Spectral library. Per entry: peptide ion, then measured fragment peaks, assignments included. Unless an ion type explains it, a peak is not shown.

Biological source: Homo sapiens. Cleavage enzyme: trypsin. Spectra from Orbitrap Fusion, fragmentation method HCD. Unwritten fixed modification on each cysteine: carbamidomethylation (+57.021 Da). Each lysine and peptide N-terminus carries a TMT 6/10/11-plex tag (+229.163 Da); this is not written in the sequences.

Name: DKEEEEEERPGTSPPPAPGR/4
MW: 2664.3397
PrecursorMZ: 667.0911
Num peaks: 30
155.081 18 int(PG)
175.119 54 y1
230.170 100 intact tag
297.670 31 y6²⁺
312.166 53 y3-NH3
329.192 27 y3
345.196 29 b1
346.198 30 y7²⁺
416.253 19 b3²⁺
480.773 21 b4²⁺
497.281 54 y5
544.941 27 b9³⁺
594.334 55 y6
609.816 28 b6²⁺
658.990 60 b13³⁺
659.848 49 y13²⁺
662.589 21 precursor-H2O⁴⁺
662.837 17 precursor-NH3⁴⁺
674.339 52 b7²⁺
691.382 84 y7
723.693 25 b15³⁺
738.856 27 b8²⁺
774.390 25 y19³⁺
778.419 20 y8
779.731 19 b17³⁺
808.393 39 b9-NH3²⁺
831.076 20 b19³⁺
853.412 17 y16²⁺
982.460 20 y18²⁺
1033.539 64 y11
Confidence: firm, 99%

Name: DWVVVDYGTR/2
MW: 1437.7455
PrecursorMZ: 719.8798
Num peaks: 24
136.075 43 imm Y
158.092 14 y1-NH3
159.076 4 int(GT)
159.091 6 imm W
175.119 44 y1
199.143 3 int(VV)
230.170 75 intact tag
259.140 8 y2-NH3
316.161 10 y3-NH3
345.196 51 b1
479.225 9 y4-NH3
496.250 100 y4
503.280 11 a2
531.275 30 b2
602.353 11 a3
611.274 6 y5
630.343 38 b3
710.345 5 y6
729.412 31 b4
809.416 11 y7
828.487 9 b5
908.481 8 y8
943.506 38 b6
1094.557 27 y9
Confidence: firm, 99%

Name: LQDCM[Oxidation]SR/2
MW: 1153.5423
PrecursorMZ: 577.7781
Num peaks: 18
133.043 5 imm C(cam)
158.092 7 y1-NH3
175.119 14 y1
230.170 29 intact tag
245.124 5 y2-NH3
262.151 6 y2
315.259 6 a1
343.254 9 b1
345.187 2 y3-CH4SO
471.314 9 b2
505.217 20 y4-CH4SO
545.779 100 precursor-CH4SO²⁺
586.339 30 b3
620.241 4 y5-CH4SO
718.373 6 a4
746.370 12 b4
748.304 7 y6-CH4SO
829.407 5 b5-CH4SO
Confidence: firm, 98%